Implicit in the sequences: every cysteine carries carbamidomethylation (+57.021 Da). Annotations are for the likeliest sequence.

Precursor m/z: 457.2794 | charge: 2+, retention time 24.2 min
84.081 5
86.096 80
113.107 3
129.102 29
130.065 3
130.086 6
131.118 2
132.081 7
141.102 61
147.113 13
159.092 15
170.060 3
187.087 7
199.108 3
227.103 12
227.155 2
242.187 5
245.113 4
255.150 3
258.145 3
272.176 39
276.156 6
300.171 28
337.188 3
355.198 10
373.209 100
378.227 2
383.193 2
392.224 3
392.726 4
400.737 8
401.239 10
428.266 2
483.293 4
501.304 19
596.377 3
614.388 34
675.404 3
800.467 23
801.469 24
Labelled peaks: y1+ +K 147.11, y2+ +E 276.16, y3+ +P 373.21, y4+ +K 501.30, y5+ +L 614.39, y6+ +W 800.47, y6++ 400.74, b2+ +IW 300.17, y1-H2O+ 129.10, y1-NH3+ 130.09, y2-H2O+ 258.15, y3-H2O+ 355.20, y4-H2O+ 483.29, y5-H2O+ 596.38, y6-NH3++ 392.22, a2+ 272.18, PE-CO internal 199.11, PE internal 227.10, LK internal 242.19, WLK internal 428.27, imm K-NH3 84.08, imm L/I 86.10, imm W 159.09, y6+ 13C 801.47
Best candidate: IWLKPEK
Confidence: very strong, 99%
Alternative assignments: none close
Formula: C45H72N10O10
Monoisotopic mass: 912.5433 Da
Cleavages seen: 6 of 6
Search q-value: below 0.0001
Order not fixed by the main ion series: none

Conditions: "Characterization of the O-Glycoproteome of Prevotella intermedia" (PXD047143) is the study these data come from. The biological source of the sample is Prevotella intermedia ATCC 25611 = DSM 20706. Sample conditions: strain: ATCC 25611. enzyme=trypsin. The mass spectrometer used for acquisition was Orbitrap Fusion Lumos.